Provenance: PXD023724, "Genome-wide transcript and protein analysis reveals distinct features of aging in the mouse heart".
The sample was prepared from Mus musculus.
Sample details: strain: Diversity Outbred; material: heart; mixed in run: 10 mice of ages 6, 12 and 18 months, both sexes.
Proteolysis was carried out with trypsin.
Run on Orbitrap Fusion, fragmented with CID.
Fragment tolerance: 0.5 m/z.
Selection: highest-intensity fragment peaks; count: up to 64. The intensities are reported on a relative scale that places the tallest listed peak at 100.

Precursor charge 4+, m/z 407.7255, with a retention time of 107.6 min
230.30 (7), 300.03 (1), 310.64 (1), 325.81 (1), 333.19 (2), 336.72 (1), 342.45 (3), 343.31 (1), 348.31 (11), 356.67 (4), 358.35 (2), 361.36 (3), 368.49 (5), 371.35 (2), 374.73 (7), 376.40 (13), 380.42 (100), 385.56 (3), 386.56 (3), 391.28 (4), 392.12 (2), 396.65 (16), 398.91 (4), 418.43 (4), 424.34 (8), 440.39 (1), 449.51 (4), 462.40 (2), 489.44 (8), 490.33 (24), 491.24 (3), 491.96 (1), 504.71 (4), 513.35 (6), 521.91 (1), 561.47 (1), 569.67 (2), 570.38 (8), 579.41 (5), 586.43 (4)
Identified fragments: 376.40 is y1 +K(+229.16); 489.44 is y2 +L; 513.35 is y6++; 361.36 is b1 +(+229.16)-M; 490.33 is b2 +E; 491.24 is b2 isotope
Possible peptides:
1. (+229.16)-MEIQEIQLK(+229.16) + a calcium ion in place of two protons (+37.947 Da) (site open) [tentative]
2. (+229.16)-MELQEIQLK(+229.16) with a calcium ion in place of two protons (+37.947 Da) (unlocalised) [doubtful]
These differ only by I and L, which have the same mass.